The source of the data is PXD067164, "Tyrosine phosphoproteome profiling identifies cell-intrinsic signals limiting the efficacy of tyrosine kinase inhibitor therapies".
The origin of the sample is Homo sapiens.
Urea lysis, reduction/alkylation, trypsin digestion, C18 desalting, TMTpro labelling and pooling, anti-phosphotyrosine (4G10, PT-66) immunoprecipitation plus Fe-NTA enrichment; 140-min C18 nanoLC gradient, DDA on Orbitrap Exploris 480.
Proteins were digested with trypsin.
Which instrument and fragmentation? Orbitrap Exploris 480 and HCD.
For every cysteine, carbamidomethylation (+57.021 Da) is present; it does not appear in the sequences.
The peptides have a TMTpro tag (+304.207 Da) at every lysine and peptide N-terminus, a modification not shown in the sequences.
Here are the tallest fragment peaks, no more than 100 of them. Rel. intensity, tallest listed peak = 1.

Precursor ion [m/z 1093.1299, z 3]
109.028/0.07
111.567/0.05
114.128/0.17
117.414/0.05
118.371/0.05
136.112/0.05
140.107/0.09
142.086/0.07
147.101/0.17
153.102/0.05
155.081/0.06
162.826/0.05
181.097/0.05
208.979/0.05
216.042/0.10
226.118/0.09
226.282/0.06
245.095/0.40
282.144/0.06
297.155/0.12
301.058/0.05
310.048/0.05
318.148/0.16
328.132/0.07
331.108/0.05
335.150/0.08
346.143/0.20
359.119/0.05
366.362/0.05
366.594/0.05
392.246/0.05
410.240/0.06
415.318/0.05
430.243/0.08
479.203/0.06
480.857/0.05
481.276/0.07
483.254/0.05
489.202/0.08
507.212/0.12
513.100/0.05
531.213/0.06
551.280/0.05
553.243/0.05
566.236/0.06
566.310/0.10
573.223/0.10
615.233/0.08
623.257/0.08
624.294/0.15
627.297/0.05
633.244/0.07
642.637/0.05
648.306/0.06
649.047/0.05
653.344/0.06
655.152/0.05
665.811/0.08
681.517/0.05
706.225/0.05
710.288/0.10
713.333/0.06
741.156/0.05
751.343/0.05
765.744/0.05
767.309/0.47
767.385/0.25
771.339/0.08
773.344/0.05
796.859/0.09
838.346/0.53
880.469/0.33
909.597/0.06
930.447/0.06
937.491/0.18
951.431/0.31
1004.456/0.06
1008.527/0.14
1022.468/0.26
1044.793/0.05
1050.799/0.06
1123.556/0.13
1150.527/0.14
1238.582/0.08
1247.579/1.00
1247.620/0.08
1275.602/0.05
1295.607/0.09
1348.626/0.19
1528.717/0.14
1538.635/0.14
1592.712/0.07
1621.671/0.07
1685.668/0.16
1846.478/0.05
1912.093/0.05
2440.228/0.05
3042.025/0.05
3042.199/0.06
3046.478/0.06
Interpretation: SSSSNLGADDGY(+79.97)M(+15.99)PM(+15.99)TPGAALAGSGSGSCR
Chance of being right: 99%
Modifications: phosphorylation on Y12, oxidation on M13 and oxidation on M15
Calculated mass: 3276.3695 Da
Precursor error: -0.5 ppm
Matched intensity: 65%
Bond coverage: 24 of 29
Source protein: Insulin receptor substrate 2 (IRS2, Q9Y4H2)
Protein's organism: Homo sapiens
Neutral mass: 3276.368 Da
Stretches of unproven order: P14-M15, G18-A19, G27-S28, C29-R30
Assignments: y(2) = 335.150, y(4) = 479.203, y(5) = 566.236, y(6) = 623.257, y(7) = 710.288, y(8) = 767.309, y(9) = 838.346, y(10) = 951.431, y(11) = 1022.468, y(13) = 1150.527, y(14) = 1247.579, y(14)++ = 624.294, y(15) = 1348.626, y(17) = 1592.712, y(17)++ = 796.859, b(1) = 392.246, b(3) = 566.310, b(4) = 653.344, b(5) = 767.385, b(6) = 880.469, b(7) = 937.491, b(8) = 1008.527, b(9) = 1123.556, b(10) = 1238.582, b(11) = 1295.607, b(12) = 1538.635, b(13) = 1685.668, y(11)-H2O = 1004.456, y(15)-H2O++ = 665.811, y(17)-CH4SO = 1528.717, b(13)-CH4SO = 1621.671, int. PG = 155.081, int. PGA = 226.118, int. M(+15.99)P = 245.095, int. PGAA = 297.155, int. GY(+79.97) = 301.058, int. PM(+15.99)T-H2O = 328.132, int. PM(+15.99)T = 346.143, int. GADD = 359.119, int. PGAAL = 410.240, int. PGAALA = 481.276, imm. Y(ph) = 216.042